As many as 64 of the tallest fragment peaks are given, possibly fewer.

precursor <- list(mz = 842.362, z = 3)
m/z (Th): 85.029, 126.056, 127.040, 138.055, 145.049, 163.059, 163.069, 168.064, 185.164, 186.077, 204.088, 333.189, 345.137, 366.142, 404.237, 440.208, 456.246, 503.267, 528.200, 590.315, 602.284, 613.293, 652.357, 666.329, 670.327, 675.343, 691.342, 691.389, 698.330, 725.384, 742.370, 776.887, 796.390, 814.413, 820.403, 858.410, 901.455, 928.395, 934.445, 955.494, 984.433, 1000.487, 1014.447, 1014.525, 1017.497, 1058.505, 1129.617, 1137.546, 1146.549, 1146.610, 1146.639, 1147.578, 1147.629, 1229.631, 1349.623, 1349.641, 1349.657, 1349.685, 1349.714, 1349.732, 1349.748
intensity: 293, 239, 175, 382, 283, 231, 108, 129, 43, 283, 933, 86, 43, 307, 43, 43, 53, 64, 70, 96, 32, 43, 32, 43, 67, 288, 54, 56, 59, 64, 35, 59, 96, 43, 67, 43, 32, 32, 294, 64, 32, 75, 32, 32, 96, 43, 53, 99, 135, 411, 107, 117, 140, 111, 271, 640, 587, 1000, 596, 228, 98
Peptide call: VIN(+1378.48)ETWAWK
Conf.: 90%
Modifications: an N-glycan of composition HexNAc2Hex6 on N3 | Elemental formula: C107H165N15O54 | Cleavages seen: 7 of 8 | Observed mass: 2524.064 Da
Peak identities:
1349.685  Y1
204.088  ox HexNAc
1146.610  Y0
138.055  ox HexNAc fragment
366.142  ox HexHexNAc
934.445  y7
675.343  Y1 2+
186.077  ox HexNAc-H2O
168.064  ox HexNAc-2H2O
590.315  y4
796.390  b7-H2O
333.189  y2
1000.487  b8
528.200  ox Hex2HexNAc
820.403  y6
776.887  Y2 2+
456.246  b4
185.164  a2
404.237  y3
814.413  b7

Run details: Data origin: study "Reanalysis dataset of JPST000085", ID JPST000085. The material is from Homo sapiens. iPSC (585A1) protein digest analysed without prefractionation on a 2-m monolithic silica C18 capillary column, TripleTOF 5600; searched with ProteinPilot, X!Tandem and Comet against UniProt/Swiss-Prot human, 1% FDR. Sample conditions: strain: 585A1 induced pluripotent stem cell line; material: cells. Digestion protease: trypsin. Tandem mass spectra were obtained on TripleTOF 5600.